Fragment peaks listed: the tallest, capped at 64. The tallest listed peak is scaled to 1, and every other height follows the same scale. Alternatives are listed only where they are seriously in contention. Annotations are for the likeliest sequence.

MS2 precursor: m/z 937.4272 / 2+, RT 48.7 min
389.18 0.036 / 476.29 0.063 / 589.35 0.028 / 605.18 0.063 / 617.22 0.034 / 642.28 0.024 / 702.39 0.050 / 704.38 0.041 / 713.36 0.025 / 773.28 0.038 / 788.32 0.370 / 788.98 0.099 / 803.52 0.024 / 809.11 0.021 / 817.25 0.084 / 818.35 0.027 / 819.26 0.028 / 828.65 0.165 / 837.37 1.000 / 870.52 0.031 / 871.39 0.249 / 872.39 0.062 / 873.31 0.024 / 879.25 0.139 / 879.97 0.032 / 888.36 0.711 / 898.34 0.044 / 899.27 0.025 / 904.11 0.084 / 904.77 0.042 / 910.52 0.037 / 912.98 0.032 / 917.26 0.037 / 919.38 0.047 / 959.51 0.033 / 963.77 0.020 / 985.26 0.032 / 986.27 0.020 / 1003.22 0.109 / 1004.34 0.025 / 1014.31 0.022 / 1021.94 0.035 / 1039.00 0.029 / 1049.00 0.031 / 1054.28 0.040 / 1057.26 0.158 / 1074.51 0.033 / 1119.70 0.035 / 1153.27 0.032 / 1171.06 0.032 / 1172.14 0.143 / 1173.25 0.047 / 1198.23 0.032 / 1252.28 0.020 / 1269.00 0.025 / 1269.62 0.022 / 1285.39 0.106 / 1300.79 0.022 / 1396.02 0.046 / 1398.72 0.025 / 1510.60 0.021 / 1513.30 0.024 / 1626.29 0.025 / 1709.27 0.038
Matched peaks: 476.29: y(4); 605.18: y(5); 702.39: b(6); 704.38: y(6); 773.28: y(7)-H3PO4; 788.32: y(14)-H3PO4^2; 788.98: y(13)^2; 817.25: b(7); 818.35: b(7) 13C; 828.65: y(14)-H2O^2 or y(14)-NH3^2; 837.37: y(14)^2; 871.39: y(7); 888.36: parent-H3PO4^2; 904.11: b(8); 959.51: y(9)-H3PO4; 985.26: b(9)-H2O; 1003.22: b(9); 1004.34: b(9) 13C; 1057.26: y(9); 1074.51: y(10)-H3PO4; 1153.27: b(10)-NH3; 1172.14: y(10); 1173.25: y(10) 13C; 1252.28: b(11)-NH3; 1269.62: b(11); 1285.39: y(11); 1513.30: b(13)
Leading candidate: AEPYQLDSVS[Phospho]VEDLTK (confidence 0.99)
Error: +0.2 ppm
Explained intensity: 75%
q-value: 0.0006
Protein match: Testis expressed gene 16 (Tex16, F6Z198)
Residues: 220-235
Protein's organism: Mus musculus
Observed mass: 1872.840 Da

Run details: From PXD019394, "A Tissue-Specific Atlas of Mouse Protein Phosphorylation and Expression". The sample was sourced from Mus musculus. Sample details: run type: fraction series; material: testis; extract: phosphopeptides, SCX-IMAC enrichment; fraction: 3. Proteolytic enzyme: trypsin. Instrument: LTQ Orbitrap; fragmentation: CID. The fragment scans are low resolution (about ±0.5 m/z).